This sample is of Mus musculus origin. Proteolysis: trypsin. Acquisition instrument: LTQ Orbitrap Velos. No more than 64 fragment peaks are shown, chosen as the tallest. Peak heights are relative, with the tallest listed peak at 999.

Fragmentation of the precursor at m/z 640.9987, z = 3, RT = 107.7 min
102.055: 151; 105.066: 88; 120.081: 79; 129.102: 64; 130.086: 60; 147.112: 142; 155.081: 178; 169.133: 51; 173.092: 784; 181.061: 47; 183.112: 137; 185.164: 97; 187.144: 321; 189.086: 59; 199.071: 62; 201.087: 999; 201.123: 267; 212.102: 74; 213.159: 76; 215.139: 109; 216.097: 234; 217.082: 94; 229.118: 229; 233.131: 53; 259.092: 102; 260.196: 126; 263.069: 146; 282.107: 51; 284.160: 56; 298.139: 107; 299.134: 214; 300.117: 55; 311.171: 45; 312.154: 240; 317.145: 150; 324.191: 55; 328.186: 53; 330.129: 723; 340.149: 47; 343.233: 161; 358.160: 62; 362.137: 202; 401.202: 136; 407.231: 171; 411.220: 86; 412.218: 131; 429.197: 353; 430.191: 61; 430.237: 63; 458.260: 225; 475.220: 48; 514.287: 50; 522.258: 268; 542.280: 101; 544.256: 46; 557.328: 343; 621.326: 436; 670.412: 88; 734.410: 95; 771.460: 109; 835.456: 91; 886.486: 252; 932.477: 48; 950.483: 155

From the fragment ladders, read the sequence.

The uncharged mass of the precursor at m/z 640.9987 (3+) is 1919.974 Da.

The y series goes from the C-terminus, and its starting value is water plus a proton (19.018):
y1 147.112: +128.094 = K
y2 260.196: +113.084 = L/I
y3 407.231: +147.035 = M(+15.99)
y4 522.258: +115.027 = D
y5 621.326: +99.068 = V
y6 734.410: +113.084 = L/I
y7 835.456: +101.046 = T
y8 950.483: +115.027 = D
Spacing between the final y ion and MH+: 970.50 = a stretch of undetermined residues

Here is the b series, read from the N-terminus and starting from a proton (1.007):
b2 201.087: +200.080 = a gap (could be A + E, in either order)
b3 330.129: +129.042 = E
b4 429.197: +99.068 = V
b5 542.280: +113.083 = L/I

The complement of y 950.483 lies 429.23 from b 542.280: a stretch of undetermined residues

Sequence with mass gaps: <gap 200.080>EVL<gap 429.23>DTLVDM(+15.99)LK. I and L are not distinguished.

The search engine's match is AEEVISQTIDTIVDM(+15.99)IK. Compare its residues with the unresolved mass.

200.080: AE, 200.080 by calculation
429.23: SQTI, 429.222 by calculation
Total: 1919.976 Da calculated, 1919.974 Da from the precursor.

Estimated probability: 99%
Ion assignments: y1 +K = 147.112 | y2 +I = 260.196 | y3 +M(+15.99) = 407.231 | y4 +D = 522.258 | y5 +V = 621.326 | y5^2+ = 311.171 | y6 +I = 734.410 | y7 +T = 835.456 | y8 +D = 950.483 | b2 +AE = 201.087 | b3 +E = 330.129 | b4 +V = 429.197 | b5 +I = 542.280 | y1-H2O = 129.102 | y1-NH3 = 130.086 | y3-CH4SO = 343.233 | y4-CH4SO = 458.260 | y5-CH4SO = 557.328 | y6-CH4SO = 670.412 | y7-CH4SO = 771.460 | y8-CH4SO = 886.486 | y8-H2O = 932.477 | a2 = 173.092 | a4 = 401.202 | a5 = 514.287 | int IS-H2O = 183.112 | int VI-CO = 185.164 | int TI-CO = 187.144 | int DT-CO = 189.086 | int DT-H2O = 199.071 | int IS = 201.123 | int VI = 213.159 | int TI = 215.139 | int SQ = 216.097 | int DT = 217.082 | int EV = 229.118 | int EE = 259.092 | int DM(+15.99) = 263.069 | int SQT-H2O = 299.134 | int SQT = 317.145 | int IVD = 328.186 | int EEV-H2O = 340.149 | int EEV = 358.160 | int VDM(+15.99) = 362.137 | int IVDM(+15.99) = 475.220 | imm E = 102.055